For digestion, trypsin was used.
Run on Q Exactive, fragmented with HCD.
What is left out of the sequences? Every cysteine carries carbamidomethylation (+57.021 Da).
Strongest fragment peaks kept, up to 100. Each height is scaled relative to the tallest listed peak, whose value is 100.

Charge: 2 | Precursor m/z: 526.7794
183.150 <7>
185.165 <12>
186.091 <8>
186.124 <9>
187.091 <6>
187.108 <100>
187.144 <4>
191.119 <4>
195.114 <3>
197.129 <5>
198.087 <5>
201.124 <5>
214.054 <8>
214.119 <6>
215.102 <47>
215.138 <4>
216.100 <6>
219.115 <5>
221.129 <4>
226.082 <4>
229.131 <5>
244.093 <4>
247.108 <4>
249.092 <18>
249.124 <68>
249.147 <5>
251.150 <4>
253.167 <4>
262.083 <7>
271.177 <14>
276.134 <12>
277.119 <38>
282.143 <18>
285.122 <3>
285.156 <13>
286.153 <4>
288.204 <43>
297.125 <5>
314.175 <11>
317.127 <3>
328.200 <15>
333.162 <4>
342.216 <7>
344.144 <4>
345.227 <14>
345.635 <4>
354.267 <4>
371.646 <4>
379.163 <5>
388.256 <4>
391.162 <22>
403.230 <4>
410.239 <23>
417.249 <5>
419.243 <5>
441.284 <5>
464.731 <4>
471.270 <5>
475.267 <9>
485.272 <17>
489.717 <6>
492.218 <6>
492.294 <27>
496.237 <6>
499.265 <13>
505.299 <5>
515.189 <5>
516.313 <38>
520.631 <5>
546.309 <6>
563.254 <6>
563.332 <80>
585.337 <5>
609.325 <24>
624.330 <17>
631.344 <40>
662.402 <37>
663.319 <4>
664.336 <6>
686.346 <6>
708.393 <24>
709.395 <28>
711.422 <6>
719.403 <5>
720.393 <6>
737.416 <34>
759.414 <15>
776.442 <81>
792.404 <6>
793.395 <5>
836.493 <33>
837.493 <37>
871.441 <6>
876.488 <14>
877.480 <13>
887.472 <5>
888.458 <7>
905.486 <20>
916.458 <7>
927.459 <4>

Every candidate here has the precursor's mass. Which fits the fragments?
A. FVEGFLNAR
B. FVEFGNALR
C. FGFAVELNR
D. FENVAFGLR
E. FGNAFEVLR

Result: D, FENVAFGLR. Totals of matched b and y ions: 1 for A, 2 for B, 1 for C, 9 for D and 3 for E.

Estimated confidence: 99%
Labelled peaks: 776.442: y_7 | 563.332: y_5 | 249.124: a_2 | 288.204: y_2 | 277.119: b_2 | 662.402: y_6 | 492.294: y_4 | 391.162: b_3 | 905.486: y_8 | 759.414: y_7-NH3 | 328.200: y_3-NH3 | 271.177: y_2-NH3 | 345.227: y_3 | 285.156: int. NVA | 276.134: int. AFG | 475.267: y_4-NH3 | 888.458: y_8-NH3 | 546.309: y_5-NH3 | 887.472: y_8-H2O